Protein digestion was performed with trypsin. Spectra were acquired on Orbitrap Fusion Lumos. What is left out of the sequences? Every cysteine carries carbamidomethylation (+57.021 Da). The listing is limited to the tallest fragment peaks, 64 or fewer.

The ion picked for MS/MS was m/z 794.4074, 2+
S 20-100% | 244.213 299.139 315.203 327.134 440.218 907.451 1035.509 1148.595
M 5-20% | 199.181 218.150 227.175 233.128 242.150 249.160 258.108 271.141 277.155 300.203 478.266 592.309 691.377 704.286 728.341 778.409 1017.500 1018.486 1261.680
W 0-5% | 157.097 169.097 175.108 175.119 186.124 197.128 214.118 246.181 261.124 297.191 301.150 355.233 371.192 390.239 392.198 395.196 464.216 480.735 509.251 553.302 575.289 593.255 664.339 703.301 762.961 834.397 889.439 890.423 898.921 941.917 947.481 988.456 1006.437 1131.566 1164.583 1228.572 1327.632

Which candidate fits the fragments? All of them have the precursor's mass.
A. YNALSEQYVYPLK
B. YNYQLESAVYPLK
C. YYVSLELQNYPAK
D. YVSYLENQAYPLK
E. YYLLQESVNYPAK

Pick E, YYLLQESVNYPAK.

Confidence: 99%
Fragment annotation:
218.15 → y2
315.20 → y3
478.27 → y4
592.31 → y5
691.38 → y6
778.41 → y7
907.45 → y8
1035.51 → y9
1148.60 → y10
1261.68 → y11
327.13 → b2
440.22 → b3
553.30 → b4
297.19 → y3-H2O
889.44 → y8-H2O
890.42 → y8-NH3
1017.50 → y9-H2O
1018.49 → y9-NH3
509.25 → y9-H2O(2+)
1131.57 → y10-NH3
664.34 → b5-NH3
299.14 → a2
169.10 → int. PA
186.12 → int. VN-CO
199.18 → int. LL-CO
214.12 → int. VN
227.18 → int. LL
233.13 → int. YP-CO
242.15 → int. LQ
249.16 → int. YL-CO
258.11 → int. QE
261.12 → int. YP
277.16 → int. YL
301.15 → int. SVN
355.23 → int. LLQ
371.19 → int. LQE
390.24 → int. YLL
464.22 → int. SVNY